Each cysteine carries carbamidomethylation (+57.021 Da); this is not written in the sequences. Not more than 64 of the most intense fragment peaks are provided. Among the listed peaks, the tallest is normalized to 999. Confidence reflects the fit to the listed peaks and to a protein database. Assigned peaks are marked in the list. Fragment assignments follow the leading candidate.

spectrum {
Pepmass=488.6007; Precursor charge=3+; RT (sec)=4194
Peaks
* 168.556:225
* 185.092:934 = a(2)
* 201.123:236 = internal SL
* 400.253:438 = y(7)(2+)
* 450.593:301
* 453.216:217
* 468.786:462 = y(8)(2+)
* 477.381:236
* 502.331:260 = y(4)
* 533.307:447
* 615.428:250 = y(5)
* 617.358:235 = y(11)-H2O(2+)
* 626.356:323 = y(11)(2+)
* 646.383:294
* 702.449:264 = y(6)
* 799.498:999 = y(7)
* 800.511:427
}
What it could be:
  DPESVHPSLLLTR (very strong)
Mods: none
Chemical formula: C64H106N18O21
Theoretical neutral mass: 1462.7780 Da
Matched intensity: 67%
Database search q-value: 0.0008
Precursor neutral mass: 1462.780 Da

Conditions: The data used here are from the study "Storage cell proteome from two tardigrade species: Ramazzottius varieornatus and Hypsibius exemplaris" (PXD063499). The study covers Ramazzottius varieornatus and Hypsibius exemplaris. Storage cells from 100 starved adults per replicate isolated in HBSS, filtered (35 µm), processed with iST kit (lysis, trypsin digestion); nanoLC C18 120 min gradient, Orbitrap Exploris 480 with FAIMS (CV -45/-60), DDA HCD. Conditions of this sample: material: storage cells; treatment: starved 48 h. Digestion enzyme: trypsin. Instrument used: Orbitrap Exploris 480. Fragmentation used: HCD.